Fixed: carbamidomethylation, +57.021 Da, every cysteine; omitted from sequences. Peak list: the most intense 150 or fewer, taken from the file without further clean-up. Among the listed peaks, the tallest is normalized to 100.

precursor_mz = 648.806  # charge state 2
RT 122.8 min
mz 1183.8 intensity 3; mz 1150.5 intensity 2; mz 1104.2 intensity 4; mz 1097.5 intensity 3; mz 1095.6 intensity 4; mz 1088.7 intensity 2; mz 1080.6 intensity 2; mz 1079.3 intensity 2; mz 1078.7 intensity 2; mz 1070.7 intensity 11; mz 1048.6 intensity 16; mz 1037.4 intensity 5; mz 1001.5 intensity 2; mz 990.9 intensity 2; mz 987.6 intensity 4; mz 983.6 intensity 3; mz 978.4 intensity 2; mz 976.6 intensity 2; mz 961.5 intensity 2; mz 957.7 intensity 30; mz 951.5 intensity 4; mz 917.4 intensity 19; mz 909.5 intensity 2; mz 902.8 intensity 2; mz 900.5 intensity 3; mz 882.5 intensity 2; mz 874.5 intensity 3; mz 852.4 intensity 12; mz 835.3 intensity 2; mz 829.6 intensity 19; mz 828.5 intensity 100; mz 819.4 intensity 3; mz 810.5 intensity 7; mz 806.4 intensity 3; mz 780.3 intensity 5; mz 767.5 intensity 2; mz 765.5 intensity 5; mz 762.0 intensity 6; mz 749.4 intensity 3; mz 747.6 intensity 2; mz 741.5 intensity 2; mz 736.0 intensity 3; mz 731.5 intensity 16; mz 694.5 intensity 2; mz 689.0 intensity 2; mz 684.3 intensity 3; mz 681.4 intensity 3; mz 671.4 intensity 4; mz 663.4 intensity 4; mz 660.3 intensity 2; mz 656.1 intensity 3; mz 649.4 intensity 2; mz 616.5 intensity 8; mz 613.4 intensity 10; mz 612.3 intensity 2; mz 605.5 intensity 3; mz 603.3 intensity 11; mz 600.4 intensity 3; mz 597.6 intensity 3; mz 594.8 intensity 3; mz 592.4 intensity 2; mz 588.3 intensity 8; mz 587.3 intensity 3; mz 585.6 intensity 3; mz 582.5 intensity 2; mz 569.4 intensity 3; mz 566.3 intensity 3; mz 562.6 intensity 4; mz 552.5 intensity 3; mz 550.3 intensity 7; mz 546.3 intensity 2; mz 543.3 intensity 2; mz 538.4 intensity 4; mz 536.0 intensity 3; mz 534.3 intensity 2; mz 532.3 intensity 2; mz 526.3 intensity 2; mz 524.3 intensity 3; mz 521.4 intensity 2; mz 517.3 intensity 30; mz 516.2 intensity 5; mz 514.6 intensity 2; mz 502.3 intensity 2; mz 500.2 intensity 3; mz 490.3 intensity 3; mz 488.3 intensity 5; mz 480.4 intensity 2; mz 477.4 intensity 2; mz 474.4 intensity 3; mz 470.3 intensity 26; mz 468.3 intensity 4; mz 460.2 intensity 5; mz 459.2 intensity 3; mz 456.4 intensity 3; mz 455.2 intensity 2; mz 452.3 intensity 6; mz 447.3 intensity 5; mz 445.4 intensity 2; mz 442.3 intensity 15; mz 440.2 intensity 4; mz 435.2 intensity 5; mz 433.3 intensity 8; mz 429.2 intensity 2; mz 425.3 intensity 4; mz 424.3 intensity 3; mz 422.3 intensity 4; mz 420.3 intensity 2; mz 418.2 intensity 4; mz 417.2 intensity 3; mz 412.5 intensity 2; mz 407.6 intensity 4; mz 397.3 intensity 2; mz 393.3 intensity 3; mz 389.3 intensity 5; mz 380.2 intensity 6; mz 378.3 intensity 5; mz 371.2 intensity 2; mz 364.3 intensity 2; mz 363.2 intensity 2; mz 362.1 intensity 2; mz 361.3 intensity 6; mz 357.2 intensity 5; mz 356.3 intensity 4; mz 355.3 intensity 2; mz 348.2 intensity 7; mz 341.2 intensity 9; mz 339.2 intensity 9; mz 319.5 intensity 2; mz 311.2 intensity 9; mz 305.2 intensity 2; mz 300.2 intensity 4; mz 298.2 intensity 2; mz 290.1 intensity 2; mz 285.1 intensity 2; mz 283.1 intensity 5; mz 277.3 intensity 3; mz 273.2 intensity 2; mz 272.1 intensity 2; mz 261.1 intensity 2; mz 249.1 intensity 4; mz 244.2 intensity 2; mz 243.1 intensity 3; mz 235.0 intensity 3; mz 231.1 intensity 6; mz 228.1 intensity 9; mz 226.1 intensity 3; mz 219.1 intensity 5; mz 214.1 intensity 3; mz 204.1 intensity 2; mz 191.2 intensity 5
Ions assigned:
y5 517.3
y6 +V 616.5
y7 +D 731.5
y8 +W 917.4
y9 +M 1048.6
b3 +FTM 380.2
b4 +W 566.3
b5 +D 681.4
b10 1150.5
y4-H2O 442.3
y8-NH3 900.5
b5-H2O 663.4
Leading candidate: FTMWDVGGQQK [near certain, 99%]
Modified residues: none | Calculated monoisotopic mass: 1295.5969 Da | Cleavages seen: 6 of 10 | Protein's organism: Leishmania donovani | Measured neutral mass: 1295.597 Da | Order not fixed by the main ion series: F1-T2, G7-Q10

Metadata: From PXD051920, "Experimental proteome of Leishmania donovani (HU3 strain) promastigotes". Sample origin: Leishmania donovani. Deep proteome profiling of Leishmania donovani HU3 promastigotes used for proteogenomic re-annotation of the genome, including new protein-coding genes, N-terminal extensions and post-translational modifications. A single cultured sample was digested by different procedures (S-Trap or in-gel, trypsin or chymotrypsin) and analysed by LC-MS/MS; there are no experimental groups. Experimental condition: strain: HU3; material: promastigote cells; time: mid-logarithmic growth phase; medium: RPMI with 10% fetal bovine serum and hemin. The digestion used trypsin. The instrument used was LTQ Orbitrap Velos. Expect fragment mass errors of up to 0.5 m/z.